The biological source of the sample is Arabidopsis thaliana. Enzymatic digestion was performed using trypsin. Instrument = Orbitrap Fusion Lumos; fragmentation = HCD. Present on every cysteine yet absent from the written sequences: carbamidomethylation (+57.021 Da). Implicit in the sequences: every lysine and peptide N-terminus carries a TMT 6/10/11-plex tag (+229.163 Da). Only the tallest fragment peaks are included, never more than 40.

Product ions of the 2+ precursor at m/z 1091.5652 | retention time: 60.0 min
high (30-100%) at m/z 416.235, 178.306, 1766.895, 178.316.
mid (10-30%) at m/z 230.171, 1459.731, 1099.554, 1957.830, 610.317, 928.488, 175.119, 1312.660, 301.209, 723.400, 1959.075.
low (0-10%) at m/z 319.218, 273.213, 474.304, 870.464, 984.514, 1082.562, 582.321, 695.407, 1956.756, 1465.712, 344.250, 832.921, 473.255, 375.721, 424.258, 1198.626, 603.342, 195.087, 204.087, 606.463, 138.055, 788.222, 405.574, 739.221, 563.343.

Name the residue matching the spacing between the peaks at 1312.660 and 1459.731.
The difference is 147.071, which corresponds to phenylalanine (F), residue mass 147.068.

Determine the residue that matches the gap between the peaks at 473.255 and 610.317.
Difference 137.062, in line with histidine (H) (residue mass 137.059).

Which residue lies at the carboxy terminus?
Arginine, written R.

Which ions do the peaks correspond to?
175.119 = y1+, 195.087 = GH internal, 230.171 = intact tag, 273.213 = a1+, 301.209 = b1+, 416.235 = b2+, 473.255 = b3+, 474.304 = y4+, 582.321 = a4+, 603.342 = y5+, 610.317 = b4+, 695.407 = a5+, 723.400 = b5+, 870.464 = b6+, 928.488 = y8+, 984.514 = b7+, 1082.562 = precursor-H2O++, 1099.554 = y10+, 1198.626 = y11+, 1312.660 = y12+, 1459.731 = y13+, 1766.895 = y16+

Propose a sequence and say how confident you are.
  AN(deam)GHIFNVGNPNNEVTVR (confidence 99%)

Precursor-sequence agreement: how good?
Calc. m/z 1091.5638, error +1.3 ppm.

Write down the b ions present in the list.
b1, b2, b3, b4, b5, b6 and b7.

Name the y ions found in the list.
y1, y4, y5, y8, y10, y11, y12, y13 and y16.